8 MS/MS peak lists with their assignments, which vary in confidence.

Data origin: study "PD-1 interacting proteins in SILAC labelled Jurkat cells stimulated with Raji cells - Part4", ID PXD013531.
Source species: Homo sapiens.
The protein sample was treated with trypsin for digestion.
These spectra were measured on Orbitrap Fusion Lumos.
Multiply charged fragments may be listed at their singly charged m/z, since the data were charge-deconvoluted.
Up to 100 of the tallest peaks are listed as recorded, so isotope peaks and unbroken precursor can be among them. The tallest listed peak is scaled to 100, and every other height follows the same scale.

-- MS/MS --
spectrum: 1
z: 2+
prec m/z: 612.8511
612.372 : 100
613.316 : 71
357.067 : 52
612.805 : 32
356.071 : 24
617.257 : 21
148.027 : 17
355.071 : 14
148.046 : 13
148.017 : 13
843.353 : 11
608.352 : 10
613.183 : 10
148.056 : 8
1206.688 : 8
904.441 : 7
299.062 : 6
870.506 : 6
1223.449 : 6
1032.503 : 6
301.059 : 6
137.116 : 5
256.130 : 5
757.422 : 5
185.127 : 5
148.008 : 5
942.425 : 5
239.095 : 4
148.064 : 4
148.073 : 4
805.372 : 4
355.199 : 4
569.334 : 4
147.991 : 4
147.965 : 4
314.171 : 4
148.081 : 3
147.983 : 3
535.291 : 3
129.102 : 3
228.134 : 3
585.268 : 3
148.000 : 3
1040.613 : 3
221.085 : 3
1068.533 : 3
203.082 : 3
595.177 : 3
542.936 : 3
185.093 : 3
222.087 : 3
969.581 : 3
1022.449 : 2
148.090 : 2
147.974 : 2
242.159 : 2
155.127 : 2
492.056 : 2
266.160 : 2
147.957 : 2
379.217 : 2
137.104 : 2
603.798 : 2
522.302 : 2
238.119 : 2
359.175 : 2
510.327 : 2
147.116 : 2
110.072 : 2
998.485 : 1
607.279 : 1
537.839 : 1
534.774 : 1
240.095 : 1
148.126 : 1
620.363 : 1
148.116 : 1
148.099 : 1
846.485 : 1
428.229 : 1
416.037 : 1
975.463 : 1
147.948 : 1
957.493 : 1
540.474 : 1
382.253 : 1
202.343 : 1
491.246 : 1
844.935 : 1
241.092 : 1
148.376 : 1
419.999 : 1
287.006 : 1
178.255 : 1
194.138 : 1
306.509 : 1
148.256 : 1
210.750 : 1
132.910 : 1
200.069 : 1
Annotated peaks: 110.072 imm H, 137.116 y1-H2O, 155.127 y1, 185.093 b2, 228.134 a3, 238.119 b3-H2O, 242.159 y2, 256.130 b3, 355.199 b4, 379.217 y3, 569.334 y10++, 620.363 y5, 757.422 y6, 846.485 b8, 870.506 y7, 969.581 y8, 1040.613 y9
Peptide call: SPAVLHLQHSK[+8.0142]
How sure: 90%
Backbone bonds with an ion: 9 of 10
Protein's organism: Homo sapiens

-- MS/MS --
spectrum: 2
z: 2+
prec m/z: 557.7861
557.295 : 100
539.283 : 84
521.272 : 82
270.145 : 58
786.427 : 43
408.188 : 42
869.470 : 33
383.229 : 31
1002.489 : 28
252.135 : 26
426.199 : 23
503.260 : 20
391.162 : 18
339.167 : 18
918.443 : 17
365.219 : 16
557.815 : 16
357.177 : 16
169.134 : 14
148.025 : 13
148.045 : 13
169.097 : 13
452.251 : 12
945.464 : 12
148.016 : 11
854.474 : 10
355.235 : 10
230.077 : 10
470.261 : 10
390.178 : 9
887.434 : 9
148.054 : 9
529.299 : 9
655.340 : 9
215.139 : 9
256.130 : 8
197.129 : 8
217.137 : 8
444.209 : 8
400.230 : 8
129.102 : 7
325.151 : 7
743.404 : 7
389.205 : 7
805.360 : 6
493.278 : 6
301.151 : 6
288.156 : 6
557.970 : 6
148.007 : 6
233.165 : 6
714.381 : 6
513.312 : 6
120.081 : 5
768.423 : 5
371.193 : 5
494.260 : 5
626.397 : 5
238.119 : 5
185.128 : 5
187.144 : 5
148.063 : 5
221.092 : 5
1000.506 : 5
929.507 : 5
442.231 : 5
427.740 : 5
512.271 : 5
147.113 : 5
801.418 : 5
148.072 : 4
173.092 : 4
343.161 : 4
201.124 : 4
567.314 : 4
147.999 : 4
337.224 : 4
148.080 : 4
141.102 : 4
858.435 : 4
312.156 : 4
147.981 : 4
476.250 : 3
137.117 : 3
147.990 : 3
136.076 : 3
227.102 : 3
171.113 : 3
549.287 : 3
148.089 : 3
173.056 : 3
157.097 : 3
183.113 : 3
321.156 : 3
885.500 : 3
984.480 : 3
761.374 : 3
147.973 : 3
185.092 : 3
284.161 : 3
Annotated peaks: 137.117 y1-H2O, 173.056 b2, 230.077 b3, 400.230 y4, 513.312 y5, 626.397 y6, 768.423 y7-H2O, 786.427 y7, 885.500 y8
Peptide call: DGGVC[+57.0215]LLSGTK[+8.0142]
How sure: 80%
Close rivals: something unlisted (20%)

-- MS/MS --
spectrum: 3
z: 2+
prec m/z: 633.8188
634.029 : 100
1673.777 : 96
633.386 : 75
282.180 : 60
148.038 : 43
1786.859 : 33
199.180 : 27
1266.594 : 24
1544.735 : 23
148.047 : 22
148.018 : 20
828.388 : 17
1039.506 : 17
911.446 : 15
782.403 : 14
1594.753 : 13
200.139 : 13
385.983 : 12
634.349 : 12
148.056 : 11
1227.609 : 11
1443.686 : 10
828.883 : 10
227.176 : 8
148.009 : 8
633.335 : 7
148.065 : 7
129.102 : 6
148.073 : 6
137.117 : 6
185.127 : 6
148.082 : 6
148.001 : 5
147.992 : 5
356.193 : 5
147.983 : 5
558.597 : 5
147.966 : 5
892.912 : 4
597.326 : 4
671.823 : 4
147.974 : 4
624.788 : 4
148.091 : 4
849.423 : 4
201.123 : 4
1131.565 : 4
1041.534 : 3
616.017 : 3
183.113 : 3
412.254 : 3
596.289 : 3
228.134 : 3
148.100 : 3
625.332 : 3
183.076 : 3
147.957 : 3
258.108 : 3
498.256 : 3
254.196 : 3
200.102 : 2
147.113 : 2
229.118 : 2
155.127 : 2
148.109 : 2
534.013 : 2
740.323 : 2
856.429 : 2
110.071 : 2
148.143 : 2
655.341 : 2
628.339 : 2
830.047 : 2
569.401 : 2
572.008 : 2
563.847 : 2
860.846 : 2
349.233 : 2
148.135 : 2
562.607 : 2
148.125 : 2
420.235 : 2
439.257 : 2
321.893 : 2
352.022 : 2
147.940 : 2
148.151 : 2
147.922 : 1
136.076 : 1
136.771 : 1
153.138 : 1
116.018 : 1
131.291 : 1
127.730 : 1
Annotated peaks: 185.127 y1, 200.139 a2, 228.134 b2, 282.180 y2, 356.193 b3, 498.256 y4, 597.326 y5, 782.403 y7, 911.446 y8, 1039.506 y9
Peptide call: NLQEGQVTDPR[+10.0083]
How sure: 99%
Backbone bonds with an ion: 7 of 10
Protein's organism: Homo sapiens

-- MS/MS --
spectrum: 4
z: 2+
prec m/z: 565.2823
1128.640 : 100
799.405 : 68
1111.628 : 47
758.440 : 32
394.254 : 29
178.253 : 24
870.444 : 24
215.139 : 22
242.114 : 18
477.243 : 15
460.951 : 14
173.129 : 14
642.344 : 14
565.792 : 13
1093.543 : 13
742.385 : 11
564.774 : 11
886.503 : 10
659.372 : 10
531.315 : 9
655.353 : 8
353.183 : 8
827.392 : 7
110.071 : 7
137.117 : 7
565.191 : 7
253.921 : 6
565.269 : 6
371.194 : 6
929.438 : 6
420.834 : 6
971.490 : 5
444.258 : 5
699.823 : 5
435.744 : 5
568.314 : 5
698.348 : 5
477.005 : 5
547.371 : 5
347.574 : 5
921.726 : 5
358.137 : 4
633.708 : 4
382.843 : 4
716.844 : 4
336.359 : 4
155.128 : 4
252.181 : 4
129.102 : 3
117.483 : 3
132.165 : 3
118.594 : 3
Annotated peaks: 137.117 y1-H2O, 155.128 y1, 242.114 b3-H2O, 477.243 y11-H2O++, 568.314 y6, 655.353 y7, 742.385 y8, 799.405 y9, 870.444 y10, 971.490 y11
Peptide call: GTTAGSSGDALGK[+8.0142]
How sure: 99%
Backbone bonds with an ion: 7 of 12
Protein's organism: Homo sapiens

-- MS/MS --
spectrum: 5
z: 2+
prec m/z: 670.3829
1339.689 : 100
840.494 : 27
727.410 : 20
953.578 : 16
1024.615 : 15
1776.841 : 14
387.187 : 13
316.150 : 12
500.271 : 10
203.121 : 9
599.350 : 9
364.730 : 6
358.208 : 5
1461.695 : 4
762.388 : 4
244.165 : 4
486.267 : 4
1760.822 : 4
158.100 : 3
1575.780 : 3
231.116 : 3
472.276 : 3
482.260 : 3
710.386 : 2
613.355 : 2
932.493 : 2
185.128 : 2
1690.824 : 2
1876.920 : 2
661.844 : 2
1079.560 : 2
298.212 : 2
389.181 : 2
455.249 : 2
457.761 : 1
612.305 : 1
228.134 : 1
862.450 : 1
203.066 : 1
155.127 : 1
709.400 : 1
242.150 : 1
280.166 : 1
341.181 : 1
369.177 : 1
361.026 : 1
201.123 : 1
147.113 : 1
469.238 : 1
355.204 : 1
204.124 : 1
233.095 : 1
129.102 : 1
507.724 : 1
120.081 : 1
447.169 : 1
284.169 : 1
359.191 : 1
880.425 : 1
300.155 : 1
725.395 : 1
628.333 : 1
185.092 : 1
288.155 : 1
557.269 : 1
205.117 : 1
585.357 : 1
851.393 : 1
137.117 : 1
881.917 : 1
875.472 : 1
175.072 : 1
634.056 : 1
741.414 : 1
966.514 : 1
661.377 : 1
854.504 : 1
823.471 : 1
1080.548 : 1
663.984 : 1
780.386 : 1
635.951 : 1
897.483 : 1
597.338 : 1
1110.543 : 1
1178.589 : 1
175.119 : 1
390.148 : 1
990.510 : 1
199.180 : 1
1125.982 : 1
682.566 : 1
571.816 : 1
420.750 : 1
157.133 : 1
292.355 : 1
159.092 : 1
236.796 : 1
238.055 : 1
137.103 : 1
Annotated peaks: no assignments
Peptide call: no reliable match

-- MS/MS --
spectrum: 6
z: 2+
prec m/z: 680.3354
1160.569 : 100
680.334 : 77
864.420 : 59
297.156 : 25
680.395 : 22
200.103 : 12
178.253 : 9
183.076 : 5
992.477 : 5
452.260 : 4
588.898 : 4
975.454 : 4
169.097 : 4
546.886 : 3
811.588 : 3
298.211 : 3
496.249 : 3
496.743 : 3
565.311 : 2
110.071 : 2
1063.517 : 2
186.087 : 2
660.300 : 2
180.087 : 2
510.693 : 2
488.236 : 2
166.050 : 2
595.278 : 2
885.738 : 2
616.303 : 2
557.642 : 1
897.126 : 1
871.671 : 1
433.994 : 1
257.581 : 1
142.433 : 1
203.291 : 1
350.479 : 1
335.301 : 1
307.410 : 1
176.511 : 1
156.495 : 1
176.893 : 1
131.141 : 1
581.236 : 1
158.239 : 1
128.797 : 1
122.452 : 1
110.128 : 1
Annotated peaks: 169.097 PA internal, 183.076 b2-NH3, 200.103 b2, 297.156 b3, 452.260 y4, 496.249 b5, 496.743 y9++, 680.334 prec++, 864.420 y8, 975.454 y9-NH3, 992.477 y9, 1063.517 y10, 1160.569 y11
Peptide call: AQPAQPADEPAEK[+8.0142]
How sure: 90%
Backbone bonds with an ion: 5 of 12
Protein's organism: Homo sapiens

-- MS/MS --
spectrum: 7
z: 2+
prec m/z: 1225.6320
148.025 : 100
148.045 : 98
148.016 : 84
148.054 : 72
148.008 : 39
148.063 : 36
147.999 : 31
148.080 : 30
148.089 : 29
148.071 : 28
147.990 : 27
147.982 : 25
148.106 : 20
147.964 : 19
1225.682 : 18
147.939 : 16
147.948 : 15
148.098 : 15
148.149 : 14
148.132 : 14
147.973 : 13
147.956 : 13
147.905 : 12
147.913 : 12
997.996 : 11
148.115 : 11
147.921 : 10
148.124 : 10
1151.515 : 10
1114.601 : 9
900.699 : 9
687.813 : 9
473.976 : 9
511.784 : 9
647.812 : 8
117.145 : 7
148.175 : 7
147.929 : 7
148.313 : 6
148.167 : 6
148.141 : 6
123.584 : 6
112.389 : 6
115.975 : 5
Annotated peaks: 1114.601 y9
Peptide call: M[+15.9949]IWEWK[+8.0142]SHTIVMLTEVQER[+10.0083]
How sure: 30%
Close rivals: MIWEWK[+8.0142]SHTIVM[+15.9949]LTEVQER[+10.0083] (20%); something unlisted (50%)

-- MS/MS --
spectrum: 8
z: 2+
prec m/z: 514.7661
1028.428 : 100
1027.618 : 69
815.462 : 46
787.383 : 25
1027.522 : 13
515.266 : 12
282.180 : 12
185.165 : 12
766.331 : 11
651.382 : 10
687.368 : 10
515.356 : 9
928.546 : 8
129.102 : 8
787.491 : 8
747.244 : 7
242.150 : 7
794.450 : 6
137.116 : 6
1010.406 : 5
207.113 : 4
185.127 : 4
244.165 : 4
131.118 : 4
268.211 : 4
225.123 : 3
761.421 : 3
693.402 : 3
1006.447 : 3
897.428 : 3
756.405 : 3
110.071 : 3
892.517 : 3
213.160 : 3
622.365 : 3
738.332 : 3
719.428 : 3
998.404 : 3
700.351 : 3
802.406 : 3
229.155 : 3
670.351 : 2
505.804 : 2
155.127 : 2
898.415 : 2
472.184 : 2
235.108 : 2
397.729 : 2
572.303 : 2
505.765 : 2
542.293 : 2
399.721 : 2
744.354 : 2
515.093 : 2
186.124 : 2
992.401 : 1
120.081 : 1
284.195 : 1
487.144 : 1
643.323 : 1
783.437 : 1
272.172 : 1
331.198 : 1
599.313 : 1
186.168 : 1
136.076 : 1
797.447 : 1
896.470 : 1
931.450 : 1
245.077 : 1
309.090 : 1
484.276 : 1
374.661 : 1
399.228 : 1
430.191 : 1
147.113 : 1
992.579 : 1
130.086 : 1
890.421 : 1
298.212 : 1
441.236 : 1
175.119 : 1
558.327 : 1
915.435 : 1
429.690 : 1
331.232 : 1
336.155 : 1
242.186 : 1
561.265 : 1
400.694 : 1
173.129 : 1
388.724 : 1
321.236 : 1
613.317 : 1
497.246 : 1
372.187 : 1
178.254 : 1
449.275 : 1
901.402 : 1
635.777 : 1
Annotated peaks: 185.127 y1, 225.123 b2-NH3, 242.150 b2, 284.195 y2, 484.276 y4, 505.765 prec-H2O++, 613.317 y5, 700.351 y6, 787.383 y7, 897.428 y8-H2O, 898.415 y8-NH3, 915.435 y8
Peptide call: LQSSEAEVR[+10.0083]
How sure: 70%
Close rivals: something unlisted (30%)